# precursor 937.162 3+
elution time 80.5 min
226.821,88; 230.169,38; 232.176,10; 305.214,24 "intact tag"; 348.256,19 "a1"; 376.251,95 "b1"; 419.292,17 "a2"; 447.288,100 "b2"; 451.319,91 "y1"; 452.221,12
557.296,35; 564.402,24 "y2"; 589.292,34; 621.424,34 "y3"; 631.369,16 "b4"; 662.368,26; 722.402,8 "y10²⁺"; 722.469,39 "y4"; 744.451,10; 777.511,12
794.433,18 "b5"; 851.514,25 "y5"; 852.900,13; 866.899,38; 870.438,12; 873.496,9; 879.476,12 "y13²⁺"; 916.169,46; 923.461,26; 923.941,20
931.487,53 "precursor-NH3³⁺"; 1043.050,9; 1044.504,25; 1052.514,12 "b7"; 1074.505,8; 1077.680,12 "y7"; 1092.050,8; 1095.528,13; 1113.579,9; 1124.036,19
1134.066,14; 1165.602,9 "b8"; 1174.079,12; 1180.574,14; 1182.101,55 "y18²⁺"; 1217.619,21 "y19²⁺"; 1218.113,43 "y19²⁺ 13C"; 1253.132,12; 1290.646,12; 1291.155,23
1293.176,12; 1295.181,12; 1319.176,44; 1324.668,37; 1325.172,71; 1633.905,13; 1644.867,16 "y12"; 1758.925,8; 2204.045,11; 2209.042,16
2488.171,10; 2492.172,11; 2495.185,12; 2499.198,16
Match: (+304.21)-AAPSYEELSNSQELLETGIK(+304.21), carrying a sodium ion in place of a proton (+21.982 Da) at an undetermined site
Match confidence: good
Neutral mass: 2808.464 Da

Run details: Proteins were cut into peptides with trypsin. Acquisition was done on Orbitrap Fusion Lumos.